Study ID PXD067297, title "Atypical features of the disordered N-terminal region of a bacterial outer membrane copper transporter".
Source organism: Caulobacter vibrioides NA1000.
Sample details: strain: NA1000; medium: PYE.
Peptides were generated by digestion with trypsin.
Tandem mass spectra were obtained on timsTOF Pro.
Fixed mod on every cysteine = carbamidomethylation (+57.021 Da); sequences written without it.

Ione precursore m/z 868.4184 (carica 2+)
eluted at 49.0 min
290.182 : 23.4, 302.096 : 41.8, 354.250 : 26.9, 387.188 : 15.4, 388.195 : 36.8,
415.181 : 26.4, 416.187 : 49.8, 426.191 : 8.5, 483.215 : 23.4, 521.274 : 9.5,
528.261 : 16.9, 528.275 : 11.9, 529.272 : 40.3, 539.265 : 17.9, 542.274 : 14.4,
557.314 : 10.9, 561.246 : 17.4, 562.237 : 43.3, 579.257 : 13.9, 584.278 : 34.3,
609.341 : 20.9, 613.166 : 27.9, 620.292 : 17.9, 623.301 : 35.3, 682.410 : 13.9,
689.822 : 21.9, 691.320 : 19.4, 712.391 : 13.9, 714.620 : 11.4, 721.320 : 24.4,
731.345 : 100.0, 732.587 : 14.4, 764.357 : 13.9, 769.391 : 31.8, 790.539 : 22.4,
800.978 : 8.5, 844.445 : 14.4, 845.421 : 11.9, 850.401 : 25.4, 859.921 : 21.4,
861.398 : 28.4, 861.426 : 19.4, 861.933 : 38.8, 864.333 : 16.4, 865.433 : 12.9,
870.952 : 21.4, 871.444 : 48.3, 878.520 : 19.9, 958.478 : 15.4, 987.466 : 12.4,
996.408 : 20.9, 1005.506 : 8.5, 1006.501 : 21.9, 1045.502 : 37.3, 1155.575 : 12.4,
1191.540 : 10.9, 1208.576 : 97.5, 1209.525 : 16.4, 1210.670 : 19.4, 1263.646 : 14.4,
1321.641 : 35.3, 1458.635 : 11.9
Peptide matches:
* ADDILYSNLFTGVHGN, 99%
Calculated monoisotopic mass: 1734.8213 Da
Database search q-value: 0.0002
Protein match: Nitropropane dioxygenase/trans-enoyl-CoA reductase family protein (CCNA_02457, A0A0H3CC55)
Protein positions: 229-244
Organism: Caulobacter vibrioides
Cleavage: one end was not made by the enzyme
Fragment annotation: 731.345: y7, 1208.576: y11, 302.096: b3, 1045.502: y10, 1321.641: y12, 584.278: y6, 415.181: b4, 859.921: prec-NH3++, 691.320: b6, 528.261: b5, 387.188: a4, 958.478: y9, 844.445: y8, 987.466: b9-H2O, 1191.540: y11-NH3, 1005.506: b9